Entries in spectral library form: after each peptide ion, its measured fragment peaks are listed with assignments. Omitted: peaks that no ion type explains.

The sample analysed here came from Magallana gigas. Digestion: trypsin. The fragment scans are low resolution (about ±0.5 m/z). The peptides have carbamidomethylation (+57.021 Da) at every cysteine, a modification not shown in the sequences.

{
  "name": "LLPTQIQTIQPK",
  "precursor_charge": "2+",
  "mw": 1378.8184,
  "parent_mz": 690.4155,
  "peakList": [[244.2,2,"y2"],[372.3,3,"y3"],[577.5,100,"y10++"],[586.3,2,"y5"],[666.4,2,"b6"],[681.2,9,"precursor-H2O++"],[714.5,3,"y6"],[794.5,1,"b7"],[827.5,2,"y7"],[1008.6,4,"b9"],[1009.6,2,"b9 isotope"],[1153.6,5,"y10"],[1154.6,2,"y10 isotope"]]
}
Confidence: 99%

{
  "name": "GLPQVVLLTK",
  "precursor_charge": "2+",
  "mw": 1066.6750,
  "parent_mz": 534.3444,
  "peakList": [[449.4,100,"y8++"],[474.4,3,"y4"],[495.3,2,"b5"],[525.4,5,"precursor-H2O++"],[576.3,4,"b6-H2O"],[594.5,3,"b6"],[707.6,3,"b7"],[897.6,7,"y8"]]
}
Confidence: 99%

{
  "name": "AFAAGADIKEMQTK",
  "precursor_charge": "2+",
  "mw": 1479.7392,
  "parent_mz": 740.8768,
  "peakList": [[290.1,14,"b3"],[507.2,20,"y4"],[560.9,37,"y10++"],[596.5,67,"y11++"],[604.3,16,"b7"],[632.0,100,"y12++"],[636.3,30,"y5"],[705.8,42,"y13++"],[731.6,76,"precursor-H2O++"],[764.4,30,"y6"],[877.5,36,"y7"],[878.5,16,"y7 isotope"],[974.6,18,"b10"],[992.5,35,"y8"],[993.6,21,"y8 isotope"],[1063.6,19,"y9"],[1064.5,13,"y9 isotope"],[1120.5,47,"y10"],[1121.6,21,"y10 isotope"],[1191.6,14,"y11"]]
}
Confidence: 99%

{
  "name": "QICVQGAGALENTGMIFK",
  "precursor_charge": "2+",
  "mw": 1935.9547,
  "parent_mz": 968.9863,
  "peakList": [[385.3,8,"b3-NH3"],[484.2,5,"b4-NH3"],[595.4,7,"y5"],[669.3,17,"b6-NH3"],[696.4,6,"y6"],[740.3,9,"b7-NH3"],[757.3,9,"b7"],[797.5,8,"b8-NH3"],[810.5,14,"y7"],[848.6,14,"y16++"],[868.5,9,"b9-NH3"],[885.5,6,"b9"],[939.5,18,"y8"],[940.5,9,"y8 isotope"],[960.2,100,"precursor-H2O++"],[998.5,6,"b10"],[1052.5,20,"y9"],[1053.5,11,"y9 isotope"],[1123.5,19,"y10"],[1124.5,6,"y10 isotope"],[1180.6,36,"y11"],[1181.7,24,"y11 isotope"],[1251.7,9,"y12"],[1252.6,4,"y12 isotope"],[1308.7,29,"y13"],[1309.7,20,"y13 isotope"],[1436.7,16,"y14"],[1437.7,11,"y14 isotope"],[1535.9,5,"y15"]]
}
Confidence: 99%